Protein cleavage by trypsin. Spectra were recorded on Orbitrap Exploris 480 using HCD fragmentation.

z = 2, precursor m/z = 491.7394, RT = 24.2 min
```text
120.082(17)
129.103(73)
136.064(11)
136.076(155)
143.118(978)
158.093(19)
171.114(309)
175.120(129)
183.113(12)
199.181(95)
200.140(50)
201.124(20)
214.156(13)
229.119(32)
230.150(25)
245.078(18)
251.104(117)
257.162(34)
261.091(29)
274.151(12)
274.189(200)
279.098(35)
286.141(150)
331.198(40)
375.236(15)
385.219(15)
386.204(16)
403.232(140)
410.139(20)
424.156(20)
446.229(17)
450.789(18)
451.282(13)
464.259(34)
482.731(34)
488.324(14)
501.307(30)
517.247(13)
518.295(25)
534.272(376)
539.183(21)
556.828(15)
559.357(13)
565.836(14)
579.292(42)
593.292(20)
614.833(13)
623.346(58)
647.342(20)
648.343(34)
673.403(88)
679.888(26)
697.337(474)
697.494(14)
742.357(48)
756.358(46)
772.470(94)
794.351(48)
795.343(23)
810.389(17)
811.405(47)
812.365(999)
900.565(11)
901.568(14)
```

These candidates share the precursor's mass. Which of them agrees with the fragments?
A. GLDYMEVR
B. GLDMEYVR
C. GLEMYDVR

Pick A, GLDYMEVR. Looking at matched b and y ions, we get 8 for A, 6 for B and 4 for C.

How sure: secure, 99%
Interpreted peaks: 812.37 [y6+], 143.12 [a2+], 697.34 [y5+], 534.27 [y4+], 171.11 [b2+], 274.19 [y2+], 136.08 [imm Y], 286.14 [b3+], 403.23 [y3+], 175.12 [y1+], 251.10 [int DY-CO], 794.35 [y6-H2O+], 279.10 [int DY], 482.73 [p-H2O++], 257.16 [y2-NH3+], 229.12 [int LD], 261.09 [int ME], 795.34 [y6-NH3+], 539.18 [int DYME], 410.14 [int DYM], 424.16 [int YME], 201.12 [int LD-CO], 158.09 [y1-NH3+], 386.20 [y3-NH3+], 385.22 [y3-H2O+], 517.25 [y4-NH3+]
Probably co-isolated: LLDETKVNASLIR, 3+, precursor 491.29. Ions: 488.32 [y4+], 559.36 [y5+], 673.40 [y6+], 772.47 [y7+], 900.57 [y8+]